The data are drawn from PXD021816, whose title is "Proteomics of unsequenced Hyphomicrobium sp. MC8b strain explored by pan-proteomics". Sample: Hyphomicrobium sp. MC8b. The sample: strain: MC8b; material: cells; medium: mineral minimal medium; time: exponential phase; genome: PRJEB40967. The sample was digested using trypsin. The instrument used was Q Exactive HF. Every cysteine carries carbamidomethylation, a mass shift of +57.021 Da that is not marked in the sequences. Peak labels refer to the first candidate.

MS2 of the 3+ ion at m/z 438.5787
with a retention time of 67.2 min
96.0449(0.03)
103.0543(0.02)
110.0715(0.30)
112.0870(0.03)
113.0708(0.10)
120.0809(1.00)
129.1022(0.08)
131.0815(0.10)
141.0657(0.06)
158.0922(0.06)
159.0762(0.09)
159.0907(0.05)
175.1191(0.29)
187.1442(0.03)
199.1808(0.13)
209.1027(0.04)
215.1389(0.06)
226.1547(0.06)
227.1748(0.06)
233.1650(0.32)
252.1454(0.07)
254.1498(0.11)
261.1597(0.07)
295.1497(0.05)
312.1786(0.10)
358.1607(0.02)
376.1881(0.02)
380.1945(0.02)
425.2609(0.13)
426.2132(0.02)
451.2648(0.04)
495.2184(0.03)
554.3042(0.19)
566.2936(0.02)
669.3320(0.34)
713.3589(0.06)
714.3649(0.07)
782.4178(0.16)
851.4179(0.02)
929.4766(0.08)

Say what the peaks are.
y1 175.1191 | y2 312.1786 | y3 425.2609 | y4 554.3042 | y5 669.3320 | y6 782.4178 | y7 929.4766 | b2 159.0762 | y1-NH3 158.0922 | y2-NH3 295.1497 | b2-H2O 141.0657 | b3-H2O 254.1498 | a2 131.0815 | internal TL-CO 187.1442 | internal LL-CO 199.1808 | internal TL 215.1389 | internal LL 227.1748 | internal LF-CO 233.1650 | internal LF 261.1597 | internal IDE 358.1607 | internal FID 376.1881 | internal EIH 380.1945 | internal DEIH 495.2184 | H immonium 110.0715 | R-NH3 immonium 112.0870 | F immonium 120.0809

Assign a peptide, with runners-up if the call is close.
GTLLFIDEIHR
Estimated confidence: 99%
Could also be: none in contention

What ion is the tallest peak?
The peak at m/z 120.0809 is the ion F immonium, which here means the immonium ion of phenylalanine.